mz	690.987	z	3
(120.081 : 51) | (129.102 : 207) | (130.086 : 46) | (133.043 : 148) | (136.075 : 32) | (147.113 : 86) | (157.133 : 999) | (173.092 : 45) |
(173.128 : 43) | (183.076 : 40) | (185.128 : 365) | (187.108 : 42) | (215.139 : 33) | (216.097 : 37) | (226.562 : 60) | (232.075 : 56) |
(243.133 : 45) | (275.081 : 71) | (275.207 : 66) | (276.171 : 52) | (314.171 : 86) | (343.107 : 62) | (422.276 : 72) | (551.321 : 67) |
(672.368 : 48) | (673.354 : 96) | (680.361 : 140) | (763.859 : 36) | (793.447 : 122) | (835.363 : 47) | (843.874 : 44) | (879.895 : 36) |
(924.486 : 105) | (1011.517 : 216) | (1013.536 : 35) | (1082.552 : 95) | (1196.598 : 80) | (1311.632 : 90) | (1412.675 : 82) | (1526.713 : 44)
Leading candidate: AIEAC(cam)NTDNASMIEEFKK, probability 99%
Modifications: carbamidomethylation on C5
Formula: C86H139N23O32S2
Monoisotopic mass: 2069.9398 Da
Share of listed intensity explained: 87%
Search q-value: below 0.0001
Protein's organism: Fervidobacterium pennivorans
Measured neutral mass: 2069.939 Da
Cleavage: one end was not made by the enzyme
Order taken from the database: A1-I2
Explained peaks: 147.113 y1, 275.207 y2, 422.276 y3, 551.321 y4, 680.361 y5, 793.447 y6, 924.486 y7, 1011.517 y8, 1082.552 y9, 1196.598 y10, 1311.632 y11, 1412.675 y12, 1526.713 y13, 763.859 y13++, 843.874 y14++, 185.128 b2, 314.171 b3, 129.102 y1-H2O, 130.086 y1-NH3, 835.363 y14-NH3++, 157.133 a2, 215.139 int. IE-CO, 216.097 int. NT, 232.075 int. AC(cam), 243.133 int. IE, 275.081 int. C(cam)N, 276.171 int. FK, 120.081 F immonium, 133.043 C(cam) immonium

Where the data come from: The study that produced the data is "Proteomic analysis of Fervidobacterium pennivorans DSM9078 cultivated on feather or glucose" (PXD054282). Species of origin: Fervidobacterium pennivorans DSM 9078. The sample was digested using trypsin. The mass spectrometer was Orbitrap Exploris 480.